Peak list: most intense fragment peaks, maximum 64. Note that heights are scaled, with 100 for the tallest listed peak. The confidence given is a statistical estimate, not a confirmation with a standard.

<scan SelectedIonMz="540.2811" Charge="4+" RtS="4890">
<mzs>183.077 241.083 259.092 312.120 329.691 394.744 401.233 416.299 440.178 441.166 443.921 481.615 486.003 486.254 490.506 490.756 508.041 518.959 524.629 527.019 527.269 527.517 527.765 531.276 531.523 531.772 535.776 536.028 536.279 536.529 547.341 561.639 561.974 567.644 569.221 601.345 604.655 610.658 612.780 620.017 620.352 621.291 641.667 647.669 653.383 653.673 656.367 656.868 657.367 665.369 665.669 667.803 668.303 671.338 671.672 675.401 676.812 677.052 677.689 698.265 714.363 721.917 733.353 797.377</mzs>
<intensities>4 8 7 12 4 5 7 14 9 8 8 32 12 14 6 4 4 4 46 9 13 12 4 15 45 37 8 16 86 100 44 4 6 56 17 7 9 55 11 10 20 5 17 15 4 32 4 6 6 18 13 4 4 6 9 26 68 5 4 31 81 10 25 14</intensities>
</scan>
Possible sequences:
1. QAEEEELQREQLQMLRK (confidence 0.99)
Mods: none | Mass error: +4.8 ppm | Intensity explained: 52% | Cleavages seen: 12 of 16 | Protein's organism: Mus musculus | Neutral mass: 2157.095 Da | Residues whose order the peaks leave open: Q1-A2, R9-Q11, L15-R16
Peak annotations:
| m/z | ion |
|---|---|
| 416.299 | y3 |
| 547.341 | y4 |
| 675.401 | y5 |
| 394.744 | y6 2+ |
| 601.345 | y9 2+ |
| 401.233 | y9 3+ |
| 443.921 | y10 3+ |
| 721.917 | y11 2+ |
| 481.615 | y11 3+ |
| 524.629 | y12 3+ |
| 567.644 | y13 3+ |
| 610.658 | y14 3+ |
| 653.673 | y15 3+ |
| 490.506 | y15 4+ |
| 671.338 | b16 3+ |
| 329.691 | y5-NH3 2+ |
| 656.367 | y10-H2O 2+ |
| 656.868 | y10-NH3 2+ |
| 183.077 | b2-NH3 |
| 312.120 | b3-NH3 |
| 440.178 | b4-H2O |
| 441.166 | b4-NH3 |
| 569.221 | b5-H2O |
| 698.265 | b6-H2O |
| 612.780 | b10-H2O 2+ |
| 676.812 | b11-H2O 2+ |
| 733.353 | b12-H2O 2+ |
| 797.377 | b13-H2O 2+ |
| 535.776 | precursor-H2O 4+ |
| 536.028 | precursor-NH3 4+ |
| 241.083 | int(EE-H2O) |
| 259.092 | int(EE) |
| 490.756 | y15 4+ M+1 |
| 657.367 | y10-NH3 2+ M+1 |
| 671.672 | b16 3+ M+1 |

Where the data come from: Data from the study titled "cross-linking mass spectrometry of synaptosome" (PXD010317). The specimen is from Mus musculus. Sample details: run type: fraction series; strain: C57BL/6; material: cerebellum; extract: synaptosome fraction; treatment: DSSO cross-linking; fraction: SCX fraction 19. The proteins underwent trypsin digestion. MS/MS on LTQ Orbitrap Elite, fragmentation by CID.